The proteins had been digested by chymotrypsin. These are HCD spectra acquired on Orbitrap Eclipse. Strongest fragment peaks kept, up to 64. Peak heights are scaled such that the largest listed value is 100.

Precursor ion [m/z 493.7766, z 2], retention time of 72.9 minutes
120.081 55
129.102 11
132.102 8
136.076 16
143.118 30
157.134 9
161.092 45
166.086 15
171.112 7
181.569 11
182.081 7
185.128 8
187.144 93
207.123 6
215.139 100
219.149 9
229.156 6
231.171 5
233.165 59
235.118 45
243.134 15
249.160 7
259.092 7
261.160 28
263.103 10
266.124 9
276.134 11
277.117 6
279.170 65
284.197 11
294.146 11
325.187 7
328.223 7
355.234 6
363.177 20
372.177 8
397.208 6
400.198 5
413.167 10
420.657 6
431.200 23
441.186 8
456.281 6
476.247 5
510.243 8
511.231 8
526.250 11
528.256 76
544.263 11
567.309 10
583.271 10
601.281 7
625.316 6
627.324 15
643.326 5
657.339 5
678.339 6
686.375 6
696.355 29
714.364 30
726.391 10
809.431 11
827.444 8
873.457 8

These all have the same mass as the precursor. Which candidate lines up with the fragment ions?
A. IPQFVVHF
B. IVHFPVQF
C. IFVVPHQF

Chosen: C (IFVVPHQF).

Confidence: almost certain, 99%
Fragment ions: 120.081 is imm F; 166.086 is y1; 233.165 is a2; 261.160 is b2; 276.134 is y2-H2O; 277.117 is y2-NH3; 294.146 is y2; 363.177 is int PHQ; 431.200 is y3; 510.243 is y4-H2O; 511.231 is y4-NH3; 528.256 is y4; 627.324 is y5; 726.391 is y6; 873.457 is y7